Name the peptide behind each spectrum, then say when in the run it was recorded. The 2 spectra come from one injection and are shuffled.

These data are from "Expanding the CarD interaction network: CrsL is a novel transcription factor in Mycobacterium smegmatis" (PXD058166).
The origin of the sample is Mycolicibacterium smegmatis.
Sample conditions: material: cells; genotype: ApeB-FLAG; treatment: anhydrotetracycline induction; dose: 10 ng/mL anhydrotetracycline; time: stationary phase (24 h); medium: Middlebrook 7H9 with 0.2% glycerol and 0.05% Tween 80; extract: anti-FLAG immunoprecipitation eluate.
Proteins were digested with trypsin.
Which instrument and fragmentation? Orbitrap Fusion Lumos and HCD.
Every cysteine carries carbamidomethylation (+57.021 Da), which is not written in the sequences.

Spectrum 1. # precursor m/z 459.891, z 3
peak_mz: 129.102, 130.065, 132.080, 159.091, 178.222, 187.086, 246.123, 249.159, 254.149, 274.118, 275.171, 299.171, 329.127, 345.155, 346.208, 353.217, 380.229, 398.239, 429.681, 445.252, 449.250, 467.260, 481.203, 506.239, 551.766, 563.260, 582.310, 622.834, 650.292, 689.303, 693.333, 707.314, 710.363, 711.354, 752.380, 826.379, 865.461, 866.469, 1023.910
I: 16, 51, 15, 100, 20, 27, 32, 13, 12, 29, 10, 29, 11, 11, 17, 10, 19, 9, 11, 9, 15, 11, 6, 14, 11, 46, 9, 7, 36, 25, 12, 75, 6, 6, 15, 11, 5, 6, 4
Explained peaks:
275.171,y_2
346.208,y_3
506.239,y_4
563.260,y_5
650.292,y_6
707.314,y_7
299.171,b_3
398.239,b_4
129.102,y_1-18
689.303,y_7-18
345.155,y_7-18^2
380.229,b_4-18
467.260,b_5-18
710.363,b_7-18
246.123,internal SW-28
274.118,internal SW
159.091,immonium W
Putative peptide: QGIVSWGSGCAQK
Match probability: 0.99
Retention time: 30.3 min

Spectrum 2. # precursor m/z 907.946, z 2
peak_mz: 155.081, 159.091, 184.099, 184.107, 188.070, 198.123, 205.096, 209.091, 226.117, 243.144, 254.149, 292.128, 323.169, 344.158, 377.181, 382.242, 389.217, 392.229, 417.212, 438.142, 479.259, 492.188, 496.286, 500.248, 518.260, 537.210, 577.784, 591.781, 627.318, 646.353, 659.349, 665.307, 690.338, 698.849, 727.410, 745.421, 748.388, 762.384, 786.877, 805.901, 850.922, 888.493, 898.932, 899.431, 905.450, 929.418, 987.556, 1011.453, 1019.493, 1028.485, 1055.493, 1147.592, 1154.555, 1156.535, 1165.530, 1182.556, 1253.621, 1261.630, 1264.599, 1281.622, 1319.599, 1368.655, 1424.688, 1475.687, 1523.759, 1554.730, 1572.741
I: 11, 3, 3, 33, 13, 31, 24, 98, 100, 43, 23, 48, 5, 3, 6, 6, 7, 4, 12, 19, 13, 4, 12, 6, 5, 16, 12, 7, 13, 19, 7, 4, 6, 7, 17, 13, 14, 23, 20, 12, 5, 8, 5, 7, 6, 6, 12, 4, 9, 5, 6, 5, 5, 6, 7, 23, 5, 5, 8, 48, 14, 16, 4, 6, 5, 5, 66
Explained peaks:
205.096,y_1
292.128,y_2
1055.493,y_8
1156.535,y_9
1319.599,y_10
1475.687,y_12
1572.741,y_13
786.877,y_13^2
850.922,y_14^2
243.144,b_2
496.286,b_5
659.349,b_6
888.493,b_8
987.556,b_9
1147.592,b_10
1261.630,b_11
1424.688,b_12
1523.759,b_13
762.384,b_13^2
805.901,b_14^2
1554.730,y_13-18
226.117,b_2-17
323.169,b_3-17
479.259,b_5-17
898.932,parent-18^2
899.431,parent-17^2
155.081,internal PG
254.149,internal PGV
377.181,internal NYV
382.242,internal KPGV
417.212,internal PGVY
438.142,internal CNY
518.260,internal PGVYT
537.210,internal VCNY
646.353,internal PGVYTK
159.091,immonium W
Putative peptide: NKPGVYTKVCNYVSW
Match probability: 0.99
Retention time: 37.4 min